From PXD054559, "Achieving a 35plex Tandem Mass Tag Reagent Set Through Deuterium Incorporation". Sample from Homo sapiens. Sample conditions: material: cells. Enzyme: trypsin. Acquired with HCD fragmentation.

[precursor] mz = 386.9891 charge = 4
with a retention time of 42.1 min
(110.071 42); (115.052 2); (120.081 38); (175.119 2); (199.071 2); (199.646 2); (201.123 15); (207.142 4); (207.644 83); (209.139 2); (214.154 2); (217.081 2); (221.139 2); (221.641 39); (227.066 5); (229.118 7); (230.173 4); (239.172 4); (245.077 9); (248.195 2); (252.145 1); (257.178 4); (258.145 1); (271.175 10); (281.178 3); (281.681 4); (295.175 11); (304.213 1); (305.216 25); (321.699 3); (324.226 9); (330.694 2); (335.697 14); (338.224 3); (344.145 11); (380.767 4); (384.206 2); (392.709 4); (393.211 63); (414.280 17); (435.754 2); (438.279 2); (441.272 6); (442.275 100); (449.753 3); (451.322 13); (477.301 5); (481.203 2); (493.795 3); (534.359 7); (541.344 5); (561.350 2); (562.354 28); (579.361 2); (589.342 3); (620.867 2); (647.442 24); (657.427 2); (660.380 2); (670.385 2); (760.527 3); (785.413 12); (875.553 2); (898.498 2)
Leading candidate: [TMTpro]-HVEDLLT[Dehydrated]K[TMTpro]
Confidence: 90%
Formula: C58[13C]14H119N13[15N]4O19
Monoisotopic mass: 1543.9219 Da
Error: +3.5 ppm
Matched intensity: 65%
Bonds covered: 7 of 7
Peak labels:
451.32,y1
534.36,y2
647.44,y3
324.23,y3(2+)
760.53,y4
380.77,y4(2+)
875.55,y5
438.28,y5(2+)
442.28,b1
221.64,b1(2+)
541.34,b2
271.18,b2(2+)
670.39,b3
335.70,b3(2+)
785.41,b4
393.21,b4(2+)
898.50,b5
449.75,b5(2+)
493.80,y6-H2O(2+)
384.21,b4-H2O(2+)
414.28,a1
201.12,int. VE-CO
217.08,int. ED-CO
227.07,int. ED-H2O
229.12,int. VE
245.08,int. ED
344.15,int. VED
110.07,immonium H
305.22,whole tag